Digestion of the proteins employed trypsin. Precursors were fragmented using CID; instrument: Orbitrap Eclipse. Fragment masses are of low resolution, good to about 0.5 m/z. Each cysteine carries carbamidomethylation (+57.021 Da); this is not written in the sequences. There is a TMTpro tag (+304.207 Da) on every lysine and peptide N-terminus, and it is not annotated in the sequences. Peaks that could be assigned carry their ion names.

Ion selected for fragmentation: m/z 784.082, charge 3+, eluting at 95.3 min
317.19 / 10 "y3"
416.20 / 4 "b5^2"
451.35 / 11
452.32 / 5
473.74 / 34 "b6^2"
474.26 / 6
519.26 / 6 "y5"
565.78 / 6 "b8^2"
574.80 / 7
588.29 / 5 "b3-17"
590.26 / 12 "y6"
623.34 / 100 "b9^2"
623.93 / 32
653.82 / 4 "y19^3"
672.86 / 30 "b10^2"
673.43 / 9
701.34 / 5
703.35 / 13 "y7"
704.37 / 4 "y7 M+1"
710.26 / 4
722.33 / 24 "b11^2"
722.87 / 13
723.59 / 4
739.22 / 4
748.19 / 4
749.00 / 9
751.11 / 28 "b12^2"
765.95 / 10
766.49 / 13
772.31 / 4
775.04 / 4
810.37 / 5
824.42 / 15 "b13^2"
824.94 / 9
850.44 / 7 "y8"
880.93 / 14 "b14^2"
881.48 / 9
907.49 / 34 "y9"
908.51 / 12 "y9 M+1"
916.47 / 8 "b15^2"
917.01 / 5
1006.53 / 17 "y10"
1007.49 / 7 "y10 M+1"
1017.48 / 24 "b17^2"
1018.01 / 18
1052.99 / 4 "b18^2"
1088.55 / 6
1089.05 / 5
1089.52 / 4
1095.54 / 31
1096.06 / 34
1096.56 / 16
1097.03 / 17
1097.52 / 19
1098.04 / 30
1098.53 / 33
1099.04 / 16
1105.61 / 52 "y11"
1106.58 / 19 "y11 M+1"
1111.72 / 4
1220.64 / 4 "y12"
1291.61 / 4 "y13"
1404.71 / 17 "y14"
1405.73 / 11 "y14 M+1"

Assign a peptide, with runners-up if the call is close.
SGRPEDIADVVGFLASDAAR
ID confidence: almost certain, 99%

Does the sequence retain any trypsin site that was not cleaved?
No, none.